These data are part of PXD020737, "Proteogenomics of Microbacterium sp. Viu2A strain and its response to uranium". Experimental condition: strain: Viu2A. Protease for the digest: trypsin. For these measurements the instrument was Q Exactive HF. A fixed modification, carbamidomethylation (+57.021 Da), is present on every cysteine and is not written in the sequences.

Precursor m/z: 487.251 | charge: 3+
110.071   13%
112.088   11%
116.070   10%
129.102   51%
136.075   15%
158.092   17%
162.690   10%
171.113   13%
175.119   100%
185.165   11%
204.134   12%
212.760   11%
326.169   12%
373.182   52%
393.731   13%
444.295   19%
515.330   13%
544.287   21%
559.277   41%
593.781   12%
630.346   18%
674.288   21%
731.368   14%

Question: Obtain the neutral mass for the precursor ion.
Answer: 1458.731 Da, from (m/z − 1.00728) × 3.

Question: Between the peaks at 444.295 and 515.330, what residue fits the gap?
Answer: A gap of 71.035 fits alanine (A), residue mass 71.037.

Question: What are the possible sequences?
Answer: RTDWDRDAAVVR
Probability: 0.99

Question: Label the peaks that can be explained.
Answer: 175.119 is y(1), 444.295 is y(4), 515.330 is y(5), 630.346 is y(6), 393.731 is y(7)++, 544.287 is y(9)++, 373.182 is b(3), 674.288 is b(5), 593.781 is b(10)++, 158.092 is y(1)-NH3, 171.113 is internal AV, 112.088 is imm(R-NH3)

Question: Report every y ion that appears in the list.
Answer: y1, y4, y5, y6, y7 and y9.